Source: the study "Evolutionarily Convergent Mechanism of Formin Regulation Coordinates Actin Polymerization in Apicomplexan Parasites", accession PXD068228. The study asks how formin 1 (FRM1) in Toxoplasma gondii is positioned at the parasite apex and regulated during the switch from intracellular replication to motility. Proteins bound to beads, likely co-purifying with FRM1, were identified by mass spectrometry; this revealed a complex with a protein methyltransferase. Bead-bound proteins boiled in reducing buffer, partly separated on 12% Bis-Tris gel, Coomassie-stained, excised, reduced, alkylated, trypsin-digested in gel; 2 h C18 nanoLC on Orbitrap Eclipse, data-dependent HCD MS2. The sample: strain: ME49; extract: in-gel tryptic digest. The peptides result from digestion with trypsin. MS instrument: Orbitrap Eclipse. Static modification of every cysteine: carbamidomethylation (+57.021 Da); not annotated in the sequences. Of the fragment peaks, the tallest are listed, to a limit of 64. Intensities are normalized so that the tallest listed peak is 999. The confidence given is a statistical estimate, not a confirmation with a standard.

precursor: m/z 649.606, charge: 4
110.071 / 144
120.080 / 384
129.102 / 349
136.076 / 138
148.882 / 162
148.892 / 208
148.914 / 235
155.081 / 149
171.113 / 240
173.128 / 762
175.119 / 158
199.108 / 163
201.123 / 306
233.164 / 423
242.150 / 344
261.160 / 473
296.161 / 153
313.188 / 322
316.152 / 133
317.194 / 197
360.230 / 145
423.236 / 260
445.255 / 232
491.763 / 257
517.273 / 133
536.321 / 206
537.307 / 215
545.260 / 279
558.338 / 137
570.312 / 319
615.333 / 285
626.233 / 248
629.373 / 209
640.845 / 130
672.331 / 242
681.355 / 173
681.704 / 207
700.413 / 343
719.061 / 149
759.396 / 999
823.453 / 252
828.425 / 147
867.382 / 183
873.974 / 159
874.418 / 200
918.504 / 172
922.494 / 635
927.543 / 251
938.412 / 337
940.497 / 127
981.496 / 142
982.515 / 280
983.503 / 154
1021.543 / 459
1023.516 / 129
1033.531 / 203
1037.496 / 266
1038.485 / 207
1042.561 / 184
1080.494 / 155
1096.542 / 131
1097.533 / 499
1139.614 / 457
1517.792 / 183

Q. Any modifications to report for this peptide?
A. No modification to report.

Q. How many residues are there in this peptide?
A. Number of residues: 26.

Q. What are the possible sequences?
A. QALQLPTPTKPGSHPDGGLAALQAAR (0.99)

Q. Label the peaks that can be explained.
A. 110.071: H immonium; 155.081: internal-PG; 171.113: internal-GL; 175.119: y1; 199.108: internal-PT; 242.150: internal-LQ; 296.161: b3-NH3; 313.188: b3; 317.194: y3; 423.236: b4-H2O; 445.255: y4; 536.321: b5-H2O; 537.307: b5-NH3; 558.338: y5; 570.312: y12²⁺; 615.333: y19³⁺; 629.373: y6; 681.355: y21³⁺; 700.413: y7; 719.061: y22³⁺; 759.396: y16²⁺; 823.453: y17²⁺; 873.974: y18²⁺; 922.494: y19²⁺; 927.543: y10; 1021.543: y21²⁺; 1042.561: y11; 1139.614: y12; 1517.792: y16

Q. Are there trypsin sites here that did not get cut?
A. None.